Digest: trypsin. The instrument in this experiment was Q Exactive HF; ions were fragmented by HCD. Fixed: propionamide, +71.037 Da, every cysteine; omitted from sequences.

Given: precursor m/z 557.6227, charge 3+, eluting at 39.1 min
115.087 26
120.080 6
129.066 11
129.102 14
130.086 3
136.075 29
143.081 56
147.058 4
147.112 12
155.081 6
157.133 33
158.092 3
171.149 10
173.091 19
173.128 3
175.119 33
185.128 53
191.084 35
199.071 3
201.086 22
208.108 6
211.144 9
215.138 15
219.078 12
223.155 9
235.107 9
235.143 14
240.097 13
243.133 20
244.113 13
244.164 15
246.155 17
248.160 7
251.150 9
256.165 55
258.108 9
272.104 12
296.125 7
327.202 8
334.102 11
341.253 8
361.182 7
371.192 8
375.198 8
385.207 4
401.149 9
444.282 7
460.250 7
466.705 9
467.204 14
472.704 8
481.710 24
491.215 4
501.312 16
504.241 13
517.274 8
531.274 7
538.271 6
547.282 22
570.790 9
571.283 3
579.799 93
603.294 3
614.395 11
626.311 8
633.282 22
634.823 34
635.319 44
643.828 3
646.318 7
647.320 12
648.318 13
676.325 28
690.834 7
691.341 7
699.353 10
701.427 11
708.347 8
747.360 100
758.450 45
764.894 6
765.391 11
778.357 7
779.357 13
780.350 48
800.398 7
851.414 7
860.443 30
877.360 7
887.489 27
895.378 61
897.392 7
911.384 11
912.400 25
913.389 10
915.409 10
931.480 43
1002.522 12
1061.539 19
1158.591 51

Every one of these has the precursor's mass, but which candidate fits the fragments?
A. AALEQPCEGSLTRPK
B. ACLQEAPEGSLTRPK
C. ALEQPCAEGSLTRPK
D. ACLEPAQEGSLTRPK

A fits best. Matches (b and y ions) = 17 for A, 8 for B, 9 for C and 8 for D.

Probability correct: 0.99
Fragment annotation:
147.112  y1
244.164  y2
501.312  y4
614.395  y5
701.427  y6
758.450  y7
887.489  y8
1061.539  y9
531.274  y9++
1158.591  y10
579.799  y10++
643.828  y11++
708.347  y12++
764.894  y13++
143.081  b2
256.165  b3
385.207  b4
129.102  y1-H2O
130.086  y1-NH3
570.790  y10-H2O++
571.283  y10-NH3++
634.823  y11-H2O++
635.319  y11-NH3++
115.087  a2
371.192  int. LEQ
401.149  int. PCE
765.391  y13++ isotope
Probable co-eluting peptide: LAAIAESGVER (2+), giving y1 175.119, b2 185.128, y4 460.250, y5 547.282, y6 676.325, y7 747.360, y8 860.443, y9 931.480, y10 1002.522